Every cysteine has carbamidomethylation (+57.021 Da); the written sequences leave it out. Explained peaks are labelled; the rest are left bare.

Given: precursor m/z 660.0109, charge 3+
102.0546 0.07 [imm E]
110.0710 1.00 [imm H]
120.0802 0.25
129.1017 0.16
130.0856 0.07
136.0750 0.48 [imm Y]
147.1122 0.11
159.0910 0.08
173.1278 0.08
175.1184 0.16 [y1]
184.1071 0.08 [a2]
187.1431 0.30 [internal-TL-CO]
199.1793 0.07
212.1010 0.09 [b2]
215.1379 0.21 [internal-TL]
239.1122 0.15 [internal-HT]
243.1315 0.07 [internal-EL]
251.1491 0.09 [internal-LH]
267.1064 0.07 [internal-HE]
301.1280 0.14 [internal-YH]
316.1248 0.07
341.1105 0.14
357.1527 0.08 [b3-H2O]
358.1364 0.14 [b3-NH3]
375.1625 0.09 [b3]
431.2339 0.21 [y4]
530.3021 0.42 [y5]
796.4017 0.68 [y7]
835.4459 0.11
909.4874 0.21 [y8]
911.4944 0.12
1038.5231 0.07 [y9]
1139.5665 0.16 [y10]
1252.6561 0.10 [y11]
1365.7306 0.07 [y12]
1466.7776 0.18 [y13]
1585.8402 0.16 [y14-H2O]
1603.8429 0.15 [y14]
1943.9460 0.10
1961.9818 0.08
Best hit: NPYHTLLTELHEVAANR, probability 99%
Elemental formula: C87H136N26O27
Matched intensity: 80%
Cleavages seen: 12 of 16

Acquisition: Proteins were subjected to digestion with trypsin. Measurements were performed with Q Exactive as the instrument. Where isotope peaks gave a fragment's charge, it was converted to its singly charged m/z.